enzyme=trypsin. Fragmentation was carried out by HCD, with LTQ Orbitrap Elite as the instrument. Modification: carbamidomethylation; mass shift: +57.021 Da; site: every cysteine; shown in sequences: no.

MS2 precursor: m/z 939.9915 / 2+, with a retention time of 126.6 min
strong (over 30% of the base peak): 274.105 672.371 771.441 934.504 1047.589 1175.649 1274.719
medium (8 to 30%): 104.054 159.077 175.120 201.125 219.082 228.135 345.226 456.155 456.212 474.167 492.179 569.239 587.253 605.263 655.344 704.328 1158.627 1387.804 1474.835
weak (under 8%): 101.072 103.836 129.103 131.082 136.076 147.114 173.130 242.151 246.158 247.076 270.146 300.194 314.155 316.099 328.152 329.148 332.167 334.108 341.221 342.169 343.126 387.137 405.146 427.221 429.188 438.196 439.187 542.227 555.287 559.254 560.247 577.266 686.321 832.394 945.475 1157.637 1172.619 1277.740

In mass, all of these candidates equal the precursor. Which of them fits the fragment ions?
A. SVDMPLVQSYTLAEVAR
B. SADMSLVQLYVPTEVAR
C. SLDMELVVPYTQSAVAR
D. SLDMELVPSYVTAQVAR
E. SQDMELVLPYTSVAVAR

B, peptide SADMSLVQLYVPTEVAR. Ion types: b and y; matched: 3 for A, 19 for B, 4 for C, 4 for D and 3 for E.

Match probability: 99%
Interpreted peaks:
175.120	y1
246.158	y2
345.226	y3
672.371	y6
771.441	y7
934.504	y8
1047.589	y9
1175.649	y10
1274.719	y11
1387.804	y12
1474.835	y13
159.077	b2
274.105	b3
405.146	b4
492.179	b5
605.263	b6
704.328	b7
832.394	b8
945.475	b9
655.344	y6-NH3
1157.637	y10-H2O
1158.627	y10-NH3
387.137	b4-H2O
474.167	b5-H2O
587.253	b6-H2O
686.321	b7-H2O
131.082	a2
577.266	a6
173.130	int SL-CO
201.125	int SL
219.082	int MS
228.135	int VQ
242.151	int QL
247.076	int DM
300.194	int SLV
314.155	int MSL-H2O
316.099	int DMS-H2O
328.152	int PTE
332.167	int MSL
334.108	int DMS
341.221	int LVQ
427.221	int VPTE
101.072	imm Q
104.054	imm M
136.076	imm Y